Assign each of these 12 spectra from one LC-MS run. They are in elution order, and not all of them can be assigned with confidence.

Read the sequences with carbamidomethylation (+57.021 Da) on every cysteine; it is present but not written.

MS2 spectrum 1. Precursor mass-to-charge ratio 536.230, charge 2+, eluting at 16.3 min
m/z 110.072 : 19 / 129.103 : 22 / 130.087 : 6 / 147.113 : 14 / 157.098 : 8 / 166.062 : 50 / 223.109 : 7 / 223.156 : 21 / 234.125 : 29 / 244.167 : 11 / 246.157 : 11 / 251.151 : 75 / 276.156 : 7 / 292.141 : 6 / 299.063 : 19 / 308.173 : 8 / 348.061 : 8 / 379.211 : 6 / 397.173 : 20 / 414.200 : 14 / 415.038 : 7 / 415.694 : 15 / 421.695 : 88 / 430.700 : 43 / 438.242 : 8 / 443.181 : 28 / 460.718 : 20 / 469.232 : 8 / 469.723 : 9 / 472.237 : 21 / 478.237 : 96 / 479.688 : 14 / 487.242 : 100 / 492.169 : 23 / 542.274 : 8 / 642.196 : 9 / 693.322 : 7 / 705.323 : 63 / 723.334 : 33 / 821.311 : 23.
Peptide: IHGAYS[Phospho]SEK
Reliability: medium
Competing matches: IHGAYSS[Phospho]EK (very low)
The peaks do not settle the modification site.
Assigned peaks (top candidate): 487.242 p-H3PO4++ | 251.151 b(2)+ | 430.700 y(8)-H3PO4++ | 723.334 y(7)-H3PO4+ | 821.311 y(7)+ | 129.103 y(1)-H2O+ | 223.156 a(2)+ | 110.072 Imm-H | 479.688 y(8)++ | 147.113 y(1)+ | 542.274 b(5)+ | 308.173 b(3)+ | 276.156 y(2)+ | 379.211 b(4)+ | 130.087 y(1)-NH3+

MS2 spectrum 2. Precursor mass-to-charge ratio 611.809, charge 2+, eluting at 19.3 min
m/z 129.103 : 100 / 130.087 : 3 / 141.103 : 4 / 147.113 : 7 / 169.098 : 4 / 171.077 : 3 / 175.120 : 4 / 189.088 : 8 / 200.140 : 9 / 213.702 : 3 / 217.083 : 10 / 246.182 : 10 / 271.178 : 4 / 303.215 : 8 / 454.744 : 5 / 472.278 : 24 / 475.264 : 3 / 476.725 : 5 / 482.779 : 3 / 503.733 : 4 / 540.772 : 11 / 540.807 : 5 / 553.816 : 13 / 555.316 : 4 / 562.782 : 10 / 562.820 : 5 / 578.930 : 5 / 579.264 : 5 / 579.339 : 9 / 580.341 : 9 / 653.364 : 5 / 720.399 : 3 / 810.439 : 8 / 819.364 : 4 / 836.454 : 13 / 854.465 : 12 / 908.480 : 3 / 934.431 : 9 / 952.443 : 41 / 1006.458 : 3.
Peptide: AAKPTTT[Phospho]PEVK
Reliability: fairly high
Competing matches: AAKPTT[Phospho]TPEVK (very low)
The peaks do not settle the modification site.
Modifications: phosphorylation on T7; Stretches of unproven order: P4-T7, P8-E9
Assigned peaks (top candidate): 129.103 y(1)-H2O+ | 952.443 y(8)+ | 472.278 y(4)+ | 854.465 y(8)-H3PO4+ | 540.772 y(9)++ | 246.182 y(2)+ | 934.431 y(8)-H2O+ | 147.113 y(1)+ | 562.820 p-H3PO4++ | 653.364 b(7)-H3PO4+ | 476.725 y(8)++ | 271.178 b(3)+ | 555.316 y(5)-H3PO4+ | 130.087 y(1)-NH3+

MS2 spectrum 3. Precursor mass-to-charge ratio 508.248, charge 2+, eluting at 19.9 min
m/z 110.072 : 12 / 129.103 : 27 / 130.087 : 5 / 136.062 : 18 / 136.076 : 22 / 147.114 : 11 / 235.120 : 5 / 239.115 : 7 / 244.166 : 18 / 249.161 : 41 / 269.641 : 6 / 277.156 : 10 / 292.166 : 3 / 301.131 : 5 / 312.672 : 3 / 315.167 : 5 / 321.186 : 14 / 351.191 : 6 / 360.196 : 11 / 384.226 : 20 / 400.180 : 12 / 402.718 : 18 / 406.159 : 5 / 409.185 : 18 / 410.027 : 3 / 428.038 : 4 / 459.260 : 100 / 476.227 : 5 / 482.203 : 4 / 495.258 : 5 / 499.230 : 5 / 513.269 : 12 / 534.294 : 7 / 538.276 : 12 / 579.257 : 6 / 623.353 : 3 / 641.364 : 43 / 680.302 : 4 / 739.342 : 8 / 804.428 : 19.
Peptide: LYKEPS[Phospho]AK
Reliability: high
Competing matches: none found
Modifications: phosphorylation on S6; Stretches of unproven order: L1-Y2, K3-E4, P5-A7
Assigned peaks: 459.260 p-H3PO4++ | 641.364 y(6)-H3PO4+ | 249.161 a(2)+ | 129.103 y(1)-H2O+ | 136.076 Imm-Y | 384.226 y(4)-H3PO4+ | 804.428 y(7)-H3PO4+ | 402.718 y(7)-H3PO4++ | 321.186 y(6)-H3PO4++ | 513.269 y(5)-H3PO4+ | 147.114 y(1)+ | 277.156 b(2)+ | 739.342 y(6)+ | 534.294 b(4)+ | 130.087 y(1)-NH3+ | 482.203 y(4)+ | 292.166 int(YK)

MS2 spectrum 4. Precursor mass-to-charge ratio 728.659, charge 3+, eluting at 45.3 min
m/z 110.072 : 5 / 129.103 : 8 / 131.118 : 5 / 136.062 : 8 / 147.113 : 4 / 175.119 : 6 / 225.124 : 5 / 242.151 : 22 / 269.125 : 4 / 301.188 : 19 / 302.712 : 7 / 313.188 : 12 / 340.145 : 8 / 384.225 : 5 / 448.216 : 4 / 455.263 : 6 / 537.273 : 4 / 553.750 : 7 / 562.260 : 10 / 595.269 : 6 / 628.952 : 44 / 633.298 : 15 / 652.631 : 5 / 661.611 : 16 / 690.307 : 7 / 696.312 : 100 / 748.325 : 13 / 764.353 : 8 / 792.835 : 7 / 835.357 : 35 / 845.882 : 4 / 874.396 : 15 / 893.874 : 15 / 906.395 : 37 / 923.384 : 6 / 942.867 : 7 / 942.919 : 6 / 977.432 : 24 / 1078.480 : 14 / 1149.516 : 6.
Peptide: IQAAAST[Phospho]PTNATAASDANTGDR
Reliability: medium
Competing matches: IQAAAS[Phospho]TPTNATAASDANTGDR (very low); IQAAASTPT[Phospho]NATAASDANTGDR (very low)
The peaks do not settle the modification site.
Assigned peaks (top candidate): 906.395 y(9)+ | 835.357 y(8)+ | 977.432 y(10)+ | 242.151 b(2)+ | 633.298 y(6)+ | 1078.480 y(11)+ | 748.325 y(7)+ | 313.188 b(3)+ | 562.260 y(5)+ | 1149.516 y(12)+ | 455.263 b(5)+ | 175.119 y(1)+ | 225.124 b(2)-NH3+ | 384.225 b(4)+ | 448.216 y(4)+

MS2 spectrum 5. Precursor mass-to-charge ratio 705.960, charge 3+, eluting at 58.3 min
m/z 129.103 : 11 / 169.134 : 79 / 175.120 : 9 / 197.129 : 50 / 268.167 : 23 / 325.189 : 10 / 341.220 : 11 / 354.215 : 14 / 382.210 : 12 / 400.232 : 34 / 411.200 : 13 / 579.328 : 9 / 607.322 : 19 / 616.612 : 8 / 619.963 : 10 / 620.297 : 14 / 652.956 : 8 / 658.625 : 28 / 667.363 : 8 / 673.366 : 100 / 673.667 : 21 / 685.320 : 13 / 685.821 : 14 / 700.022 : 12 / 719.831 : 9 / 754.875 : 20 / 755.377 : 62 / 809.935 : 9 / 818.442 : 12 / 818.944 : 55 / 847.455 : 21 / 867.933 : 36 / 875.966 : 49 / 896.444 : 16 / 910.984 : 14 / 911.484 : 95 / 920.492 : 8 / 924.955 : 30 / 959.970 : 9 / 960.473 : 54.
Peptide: TS[Phospho]PLTS[Phospho]PTNCSHGGLSPSR
Reliability: low
Competing matches: T[Phospho]SPLTS[Phospho]PTNCSHGGLSPSR (very low)
The peaks do not settle the modification site.
Assigned peaks (top candidate): 673.366 y(7)+ | 685.821 y(13)++ iso1 | 685.320 y(13)++ | 175.120 y(1)+ | 719.831 y(14)-H3PO4++ | 616.612 y(17)+++

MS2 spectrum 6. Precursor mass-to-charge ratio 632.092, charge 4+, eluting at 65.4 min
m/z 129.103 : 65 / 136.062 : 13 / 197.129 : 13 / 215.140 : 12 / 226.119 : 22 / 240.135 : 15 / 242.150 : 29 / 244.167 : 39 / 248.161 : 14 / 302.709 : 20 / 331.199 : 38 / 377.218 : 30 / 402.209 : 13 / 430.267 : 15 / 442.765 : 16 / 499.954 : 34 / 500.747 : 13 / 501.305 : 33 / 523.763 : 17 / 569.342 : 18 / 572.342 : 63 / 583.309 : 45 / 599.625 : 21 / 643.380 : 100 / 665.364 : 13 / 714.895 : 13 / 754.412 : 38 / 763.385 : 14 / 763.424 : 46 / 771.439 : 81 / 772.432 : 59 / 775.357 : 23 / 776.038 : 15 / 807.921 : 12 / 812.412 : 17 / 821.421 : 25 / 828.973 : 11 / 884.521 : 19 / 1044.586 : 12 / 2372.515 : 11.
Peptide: ELEKPIQSKPQS[Phospho]PVIQAAAVSPK
Reliability: medium
Competing matches: ELEKPIQS[Phospho]KPQSPVIQAAAVSPK (very low)
The peaks do not settle the modification site.
Assigned peaks (top candidate): 643.380 y(7)+ | 771.439 y(8)+ | 129.103 y(1)-H2O+ | 572.342 y(6)+ | 772.432 b(14)-H3PO4++ | 244.167 y(2)+ | 754.412 y(8)-NH3+ | 331.199 y(3)+ | 501.305 y(5)+ | 377.218 y(8)-H2O++ | 242.150 y(5)-H2O++ | 821.421 b(14)++ | 226.119 int(PQ) | 884.521 y(9)+ | 812.412 b(14)-H2O++ | 442.765 y(9)++ | 430.267 y(4)+ | 197.129 int(PV) | 215.140 a(2)+ | 828.973 b(15)-H3PO4++

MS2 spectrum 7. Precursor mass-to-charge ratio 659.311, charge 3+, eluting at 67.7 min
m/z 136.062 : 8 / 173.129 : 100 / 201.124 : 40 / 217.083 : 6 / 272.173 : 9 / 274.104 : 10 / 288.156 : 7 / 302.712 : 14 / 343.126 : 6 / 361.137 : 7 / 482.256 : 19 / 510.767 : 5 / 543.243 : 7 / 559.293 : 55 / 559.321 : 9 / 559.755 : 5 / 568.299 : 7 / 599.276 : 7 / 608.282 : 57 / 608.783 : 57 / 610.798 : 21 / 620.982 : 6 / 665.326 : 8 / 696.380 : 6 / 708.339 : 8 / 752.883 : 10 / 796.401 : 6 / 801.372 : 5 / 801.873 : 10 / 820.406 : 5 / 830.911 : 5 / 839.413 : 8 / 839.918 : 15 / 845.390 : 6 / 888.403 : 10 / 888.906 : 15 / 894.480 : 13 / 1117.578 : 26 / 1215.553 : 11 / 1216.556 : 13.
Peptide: SLSSGESLPGS[Phospho]PTHSLSPR
Reliability: high
Competing matches: none found
Modifications: phosphorylation on S11; Stretches of unproven order: S1-L2, G5-E6, S7-L8, G10-S11, P12-T13, S15-S17, P18-R19
Assigned peaks: 173.129 a(2)+ | 608.783 y(11)++ iso1 | 608.282 y(11)++ | 559.293 y(11)-H3PO4++ | 201.124 b(2)+ | 1117.578 y(11)-H3PO4+ | 482.256 y(9)-H3PO4++ | 888.906 y(17)++ iso1 | 839.918 y(17)-H3PO4++ iso1 | 894.480 y(8)+ | 1216.556 y(11)+ iso1 | 1215.553 y(11)+ | 888.403 y(17)++ | 274.104 int(SGE) | 559.321 y(5)+ | 272.173 y(2)+ | 839.413 y(17)-H3PO4++ | 708.339 y(13)++ | 599.276 y(11)-H2O++ | 288.156 b(3)+ | 361.137 int(SSGE) | 543.243 b(6)-H2O+ | 696.380 y(6)+ | 217.083 int(ES) | 510.767 y(10)-H3PO4++ | 801.372 y(15)++ | 559.755 y(10)++

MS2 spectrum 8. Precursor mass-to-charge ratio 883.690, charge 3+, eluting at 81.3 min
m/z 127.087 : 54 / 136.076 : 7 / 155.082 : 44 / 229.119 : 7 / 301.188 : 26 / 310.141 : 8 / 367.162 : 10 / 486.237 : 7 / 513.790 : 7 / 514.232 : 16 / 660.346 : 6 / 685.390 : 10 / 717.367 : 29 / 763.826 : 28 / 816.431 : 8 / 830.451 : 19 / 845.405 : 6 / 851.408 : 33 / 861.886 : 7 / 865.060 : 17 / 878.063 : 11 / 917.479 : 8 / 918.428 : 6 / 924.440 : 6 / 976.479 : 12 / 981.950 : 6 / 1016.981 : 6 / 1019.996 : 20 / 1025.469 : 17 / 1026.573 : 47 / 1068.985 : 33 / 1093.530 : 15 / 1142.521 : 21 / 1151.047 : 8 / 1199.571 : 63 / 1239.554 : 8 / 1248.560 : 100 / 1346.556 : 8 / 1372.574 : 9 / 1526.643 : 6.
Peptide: LDSSEMDHSENEDY[Phospho]TMSSPLPGK
Reliability: very low
Competing matches: LDSS[Phospho]EMDHSENEDYTMSSPLPGK (very low); LDS[Phospho]SEMDHSENEDYTMSSPLPGK (very low); LDSSEMDHS[Phospho]ENEDYTMSSPLPGK (very low)
The peaks do not settle the modification site.
Assigned peaks (top candidate): 301.188 y(3)+ | 685.390 y(7)+ | 917.479 y(9)+ | 816.431 y(8)+ | 229.119 b(2)+ | 136.076 Imm-Y

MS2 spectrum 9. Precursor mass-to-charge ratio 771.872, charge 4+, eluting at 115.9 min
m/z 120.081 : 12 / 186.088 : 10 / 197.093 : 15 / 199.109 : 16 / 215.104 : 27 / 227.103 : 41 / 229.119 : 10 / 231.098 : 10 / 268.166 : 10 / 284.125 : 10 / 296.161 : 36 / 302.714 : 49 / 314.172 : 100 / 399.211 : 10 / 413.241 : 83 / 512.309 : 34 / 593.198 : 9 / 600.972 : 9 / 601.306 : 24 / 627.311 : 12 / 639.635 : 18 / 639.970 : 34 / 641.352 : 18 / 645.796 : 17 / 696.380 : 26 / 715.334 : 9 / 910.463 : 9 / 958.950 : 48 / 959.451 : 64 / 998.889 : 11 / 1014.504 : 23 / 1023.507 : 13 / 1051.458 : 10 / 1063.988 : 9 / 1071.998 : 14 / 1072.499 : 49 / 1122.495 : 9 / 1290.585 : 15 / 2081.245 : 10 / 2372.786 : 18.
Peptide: [Acetyl]-ATVVVEATEPEPSGSIANPAASTS[Phospho]PSLSHR
Reliability: low
Competing matches: [Acetyl]-ATVVVEATEPEPSGSIANPAAS[Phospho]TSPSLSHR (very low); [Acetyl]-ATVVVEATEPEPSGSIANPAAST[Phospho]SPSLSHR (very low)
The peaks do not settle the modification site.
Assigned peaks (top candidate): 314.172 b(3)+ | 413.241 b(4)+ | 959.451 y(19)++ iso1 | 958.950 y(19)++ | 227.103 int(EP) | 296.161 b(3)-H2O+ | 512.309 b(5)+ | 639.970 y(19)+++ iso1 | 215.104 b(2)+ | 696.380 y(6)+ | 641.352 b(6)+ | 639.635 y(19)+++ | 645.796 y(12)++ | 199.109 int(EP-CO) | 197.093 b(2)-H2O+ | 1290.585 y(12)+ | 1071.998 y(21)++ | 1051.458 y(9)+ | 399.211 y(3)+ | 231.098 int(TE) | 229.119 int(VE) | 186.088 int(AN) | 1122.495 y(10)+

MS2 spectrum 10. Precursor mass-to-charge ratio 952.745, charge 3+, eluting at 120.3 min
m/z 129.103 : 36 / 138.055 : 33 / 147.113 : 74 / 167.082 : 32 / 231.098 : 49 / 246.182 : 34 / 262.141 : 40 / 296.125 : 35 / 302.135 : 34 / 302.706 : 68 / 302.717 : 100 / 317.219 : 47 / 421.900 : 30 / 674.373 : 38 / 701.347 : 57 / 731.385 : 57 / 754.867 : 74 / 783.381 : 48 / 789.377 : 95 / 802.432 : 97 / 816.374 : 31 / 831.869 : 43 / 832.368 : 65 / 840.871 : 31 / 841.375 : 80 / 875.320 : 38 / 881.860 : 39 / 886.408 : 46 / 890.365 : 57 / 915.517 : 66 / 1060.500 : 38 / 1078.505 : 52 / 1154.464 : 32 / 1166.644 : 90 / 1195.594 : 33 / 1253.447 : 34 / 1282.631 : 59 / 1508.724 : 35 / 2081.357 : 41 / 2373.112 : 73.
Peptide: TEATQGLDYVPSAGTIS[Phospho]PTSS[Phospho]LEEDK
Reliability: medium
Competing matches: TEATQGLDYVPSAGTIS[Phospho]PTS[Phospho]SLEEDK (very low)
The peaks do not settle the modification site.
Assigned peaks (top candidate): 147.113 y(1)+ | 701.347 b(7)+ | 1078.505 b(10)+ | 231.098 b(2)+ | 262.141 y(2)+ | 1060.500 b(10)-H2O+ | 129.103 y(1)-H2O+ | 302.135 b(3)+ | 1154.464 y(10)-H3PO4+ | 816.374 b(8)+ | 840.871 y(16)-H3PO4++

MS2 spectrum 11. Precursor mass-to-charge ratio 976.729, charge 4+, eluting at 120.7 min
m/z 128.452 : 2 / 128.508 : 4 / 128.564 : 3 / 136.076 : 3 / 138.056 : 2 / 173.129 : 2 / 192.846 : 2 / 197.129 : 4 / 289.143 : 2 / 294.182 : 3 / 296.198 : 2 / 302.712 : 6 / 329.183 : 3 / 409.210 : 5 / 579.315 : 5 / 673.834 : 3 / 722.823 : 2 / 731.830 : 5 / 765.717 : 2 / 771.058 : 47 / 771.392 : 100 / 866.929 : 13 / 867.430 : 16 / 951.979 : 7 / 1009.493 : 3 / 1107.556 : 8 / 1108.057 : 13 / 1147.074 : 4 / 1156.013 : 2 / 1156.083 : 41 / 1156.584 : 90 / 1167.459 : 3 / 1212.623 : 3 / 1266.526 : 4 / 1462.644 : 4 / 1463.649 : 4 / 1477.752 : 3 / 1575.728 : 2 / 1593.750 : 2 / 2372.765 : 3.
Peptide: SIQTS[Phospho]PTEEGGVLTLPPVDGLPGRPPCPPGAESGPQTK
Reliability: medium
Competing matches: SIQT[Phospho]SPTEEGGVLTLPPVDGLPGRPPCPPGAESGPQTK (very low); SIQTSPT[Phospho]EEGGVLTLPPVDGLPGRPPCPPGAESGPQTK (very low)
The peaks do not settle the modification site.
Assigned peaks (top candidate): 771.392 y(23)+++ iso1 | 1156.584 y(23)++ iso1 | 771.058 y(23)+++ | 1156.083 y(23)++ | 867.430 y(17)++ iso1 | 1108.057 y(22)++ iso1 | 866.929 y(17)++ | 1107.556 y(22)++ | 951.979 y(19)++ | 579.315 int(PPVDGL) | 409.210 y(8)++ | 1266.526 b(12)+ | 1463.649 b(14)-H2O+ iso1 | 1462.644 b(14)-H2O+ | 1147.074 y(23)-H2O++ | 1009.493 y(20)++ | 329.183 b(3)+ | 294.182 int(PPV) | 1167.459 b(11)+ | 1212.623 y(24)++ | 1593.750 b(15)+ | 173.129 a(2)+ | 1575.728 b(15)-H2O+

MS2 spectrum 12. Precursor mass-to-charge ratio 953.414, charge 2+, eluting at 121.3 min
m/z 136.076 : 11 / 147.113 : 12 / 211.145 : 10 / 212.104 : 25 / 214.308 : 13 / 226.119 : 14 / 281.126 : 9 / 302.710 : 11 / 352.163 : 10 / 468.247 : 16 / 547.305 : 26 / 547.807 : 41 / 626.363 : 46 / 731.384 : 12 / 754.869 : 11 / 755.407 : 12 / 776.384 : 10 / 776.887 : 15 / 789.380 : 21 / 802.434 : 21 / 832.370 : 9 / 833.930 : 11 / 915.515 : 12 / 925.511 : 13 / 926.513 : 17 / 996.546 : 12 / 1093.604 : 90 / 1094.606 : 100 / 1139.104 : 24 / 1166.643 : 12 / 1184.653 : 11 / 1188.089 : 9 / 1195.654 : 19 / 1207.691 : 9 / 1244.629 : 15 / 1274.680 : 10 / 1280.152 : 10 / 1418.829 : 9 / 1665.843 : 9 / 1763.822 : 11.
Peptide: ETS[Phospho]PESS[Phospho]LIQDEIAVK
Reliability: low
Competing matches: ETS[Phospho]PES[Phospho]SLIQDEIAVK (very low)
The peaks do not settle the modification site.
Assigned peaks (top candidate): 789.380 y(14)-H3PO4++ | 802.434 y(7)+ | 147.113 y(1)+ | 915.515 y(8)+ | 754.869 y(13)++ | 1184.653 y(11)-H3PO4+

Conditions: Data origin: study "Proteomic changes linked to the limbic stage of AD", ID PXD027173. Organism of origin: Homo sapiens. Experimental condition: material: brain tissue, perirhinal cortex; clinical group: Alzheimer's disease (Braak stage III-IV); extract: Fe(III)-IMAC phosphopeptide enrichment. Digest: trypsin. Data were collected with HCD fragmentation on Q Exactive HF.